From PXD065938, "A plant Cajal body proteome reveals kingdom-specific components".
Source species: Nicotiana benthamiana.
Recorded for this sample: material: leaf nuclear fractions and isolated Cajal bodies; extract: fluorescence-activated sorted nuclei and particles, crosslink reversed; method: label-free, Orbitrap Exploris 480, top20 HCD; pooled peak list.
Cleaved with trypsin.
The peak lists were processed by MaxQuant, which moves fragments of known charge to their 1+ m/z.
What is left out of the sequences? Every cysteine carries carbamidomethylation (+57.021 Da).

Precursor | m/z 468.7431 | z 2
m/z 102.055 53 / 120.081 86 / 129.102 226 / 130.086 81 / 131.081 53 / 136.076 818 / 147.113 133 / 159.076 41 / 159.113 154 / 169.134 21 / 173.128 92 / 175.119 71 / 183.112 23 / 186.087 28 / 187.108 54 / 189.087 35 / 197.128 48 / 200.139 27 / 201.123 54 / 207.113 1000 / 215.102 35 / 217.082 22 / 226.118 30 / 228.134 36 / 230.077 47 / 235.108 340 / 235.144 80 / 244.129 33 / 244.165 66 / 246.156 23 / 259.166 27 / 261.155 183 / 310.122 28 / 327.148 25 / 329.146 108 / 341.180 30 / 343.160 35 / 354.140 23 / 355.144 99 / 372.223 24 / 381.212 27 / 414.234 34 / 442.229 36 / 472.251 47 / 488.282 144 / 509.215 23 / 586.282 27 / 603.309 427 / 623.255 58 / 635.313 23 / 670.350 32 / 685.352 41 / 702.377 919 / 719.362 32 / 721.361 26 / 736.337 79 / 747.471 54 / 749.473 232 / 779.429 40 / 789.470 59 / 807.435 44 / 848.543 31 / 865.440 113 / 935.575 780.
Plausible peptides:
1. AYVDNLNK, high
Modifications: none
Mass error: +0.4 ppm
Intensity explained: 63%
Matched peaks:
m/z 102.055 53 "?" / 120.081 86 "?" / 129.102 226 "y1-H2O" / 130.086 81 "y1-NH3" / 131.081 53 "?" / 136.076 818 "immonium Y" / 147.113 133 "y1" / 159.076 41 "?" / 159.113 154 "?" / 169.134 21 "?" / 173.128 92 "?" / 175.119 71 "?" / 183.112 23 "?" / 186.087 28 "?" / 187.108 54 "int. VD-CO" / 189.087 35 "?" / 197.128 48 "?" / 200.139 27 "int. NL-CO" / 201.123 54 "?" / 207.113 1000 "a2" / 215.102 35 "int. VD" / 217.082 22 "?" / 226.118 30 "?" / 228.134 36 "int. NL" / 230.077 47 "int. DN" / 235.108 340 "b2" / 235.144 80 "?" / 244.129 33 "y2-NH3" / 244.165 66 "?" / 246.156 23 "?" / 259.166 27 "?" / 261.155 183 "y2" / 310.122 28 "?" / 327.148 25 "?" / 329.146 108 "int. VDN" / 341.180 30 "?" / 343.160 35 "int. DNL" / 354.140 23 "?" / 355.144 99 "?" / 372.223 24 "?" / 381.212 27 "?" / 414.234 34 "?" / 442.229 36 "int. VDNL" / 472.251 47 "?" / 488.282 144 "y4" / 509.215 23 "?" / 586.282 27 "y5-NH3" / 603.309 427 "y5" / 623.255 58 "?" / 635.313 23 "?" / 670.350 32 "?" / 685.352 41 "y6-NH3" / 702.377 919 "y6" / 719.362 32 "?" / 721.361 26 "?" / 736.337 79 "?" / 747.471 54 "?" / 749.473 232 "?" / 779.429 40 "?" / 789.470 59 "?" / 807.435 44 "?" / 848.543 31 "?" / 865.440 113 "y7" / 935.575 780 "?".